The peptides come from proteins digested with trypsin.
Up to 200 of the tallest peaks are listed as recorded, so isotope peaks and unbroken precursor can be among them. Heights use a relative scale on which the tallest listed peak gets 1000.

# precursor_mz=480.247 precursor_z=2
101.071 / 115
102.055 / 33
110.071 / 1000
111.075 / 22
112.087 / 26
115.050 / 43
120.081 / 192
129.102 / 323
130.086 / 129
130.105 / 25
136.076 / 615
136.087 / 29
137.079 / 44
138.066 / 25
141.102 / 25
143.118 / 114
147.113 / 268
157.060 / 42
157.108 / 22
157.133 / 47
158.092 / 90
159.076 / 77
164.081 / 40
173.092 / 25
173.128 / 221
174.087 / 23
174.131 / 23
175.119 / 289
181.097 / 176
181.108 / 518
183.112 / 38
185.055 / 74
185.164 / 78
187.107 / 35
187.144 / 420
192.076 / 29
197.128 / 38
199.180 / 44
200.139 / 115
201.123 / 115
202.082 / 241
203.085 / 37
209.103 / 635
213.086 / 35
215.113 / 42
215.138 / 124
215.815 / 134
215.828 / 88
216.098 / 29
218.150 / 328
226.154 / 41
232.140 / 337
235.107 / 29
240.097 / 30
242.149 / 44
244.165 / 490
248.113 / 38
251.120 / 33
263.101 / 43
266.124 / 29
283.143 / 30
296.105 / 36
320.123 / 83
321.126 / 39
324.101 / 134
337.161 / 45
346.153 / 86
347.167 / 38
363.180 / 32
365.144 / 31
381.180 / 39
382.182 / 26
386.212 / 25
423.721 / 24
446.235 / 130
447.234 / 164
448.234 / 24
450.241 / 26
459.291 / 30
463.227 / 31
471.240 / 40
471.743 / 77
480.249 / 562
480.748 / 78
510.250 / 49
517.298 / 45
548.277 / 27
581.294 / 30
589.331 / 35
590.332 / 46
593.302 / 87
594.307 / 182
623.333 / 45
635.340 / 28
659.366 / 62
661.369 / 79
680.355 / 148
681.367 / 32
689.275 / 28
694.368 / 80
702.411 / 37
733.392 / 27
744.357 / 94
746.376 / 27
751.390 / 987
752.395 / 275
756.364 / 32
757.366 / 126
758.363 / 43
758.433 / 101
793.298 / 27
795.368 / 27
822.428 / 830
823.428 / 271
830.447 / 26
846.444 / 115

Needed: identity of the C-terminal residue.
Arginine, i.e. R.

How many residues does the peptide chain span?
The peptide has 9 residues.

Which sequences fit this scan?
HAGAIFMGR
Estimated probability: 99%
Next best: none

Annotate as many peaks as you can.
Imm-H = 110.07 | Imm-H iso1 = 111.08 | Imm-R-NH3 = 112.09 | Imm-F = 120.08 | y(1)-H2O = 157.11 | y(1)-NH3 = 158.09 | y(1) = 175.12 | a(2) = 181.11 | b(2) = 209.10 | y(2)-NH3 = 215.11 | y(2) = 232.14 | internal GAI = 242.15 | b(3)-H2O = 248.11 | b(3) = 266.12 | b(4) = 337.16 | y(3)-NH3 = 346.15 | y(3) = 363.18 | b(5) = 450.24 | prec-H2O²⁺ = 471.24 | prec²⁺ = 480.25 | prec²⁺ iso1 = 480.75 | y(4) = 510.25 | y(5) = 623.33 | y(6) = 694.37 | y(7) = 751.39 | y(7) iso1 = 752.40 | y(8) = 822.43 | y(8) iso1 = 823.43

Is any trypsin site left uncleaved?
None present.

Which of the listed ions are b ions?
b2, b3, b4 and b5.